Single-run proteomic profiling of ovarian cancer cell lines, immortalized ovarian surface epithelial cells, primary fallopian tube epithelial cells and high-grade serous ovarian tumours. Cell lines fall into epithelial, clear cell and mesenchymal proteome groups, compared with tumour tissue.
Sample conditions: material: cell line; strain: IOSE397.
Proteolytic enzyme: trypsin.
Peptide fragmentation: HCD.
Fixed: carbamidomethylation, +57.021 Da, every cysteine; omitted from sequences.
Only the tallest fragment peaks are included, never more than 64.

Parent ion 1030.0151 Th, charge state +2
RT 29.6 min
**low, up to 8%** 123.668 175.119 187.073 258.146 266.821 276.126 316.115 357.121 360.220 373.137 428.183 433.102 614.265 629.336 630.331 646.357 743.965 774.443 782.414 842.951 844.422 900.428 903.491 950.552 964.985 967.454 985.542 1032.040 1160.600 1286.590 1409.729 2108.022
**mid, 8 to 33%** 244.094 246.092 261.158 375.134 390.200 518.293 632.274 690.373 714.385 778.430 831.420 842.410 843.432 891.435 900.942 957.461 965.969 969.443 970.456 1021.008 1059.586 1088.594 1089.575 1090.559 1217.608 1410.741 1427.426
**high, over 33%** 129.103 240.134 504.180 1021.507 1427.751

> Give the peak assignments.
261.158 = y3 | 390.200 = y4 | 518.293 = y5 | 646.357 = y6 | 774.443 = y7 | 903.491 = y8 | 1160.600 = y11 | 1217.608 = y12 | 1427.751 = y14 | 714.385 = y14++ | 778.430 = y15++ | 842.951 = y16++ | 246.092 = b3 | 375.134 = b4 | 504.180 = b5 | 632.274 = b6 | 842.410 = b8 | 970.456 = b10 | 129.103 = y1-H2O | 629.336 = y6-NH3 | 1409.729 = y14-H2O | 1410.741 = y14-NH3 | 357.121 = b4-H2O | 614.265 = b6-H2O | 891.435 = b17-NH3++ | 1021.008 = precursor-H2O++ | 1021.507 = precursor-NH3++ | 187.073 = int(GE) | 240.134 = int(EK-H2O) | 244.094 = int(GGE) | 258.146 = int(EK) | 316.115 = int(GEE) | 373.137 = int(GGEE)

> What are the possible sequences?
#1 MGGEEKPIGAGEEKQKEGGK: 99%

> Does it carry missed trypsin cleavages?
Cleavage did not occur after K14 and K16; the total is 2.

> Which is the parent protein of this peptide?
Threonine--tRNA ligase 1, cytoplasmic (TARS1, P26639), residues 13 to 32.

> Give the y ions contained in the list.
y3, y4, y5, y6, y7, y8, y11, y12, y14, y15 and y16.

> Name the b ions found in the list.
b3, b4, b5, b6, b8 and b10.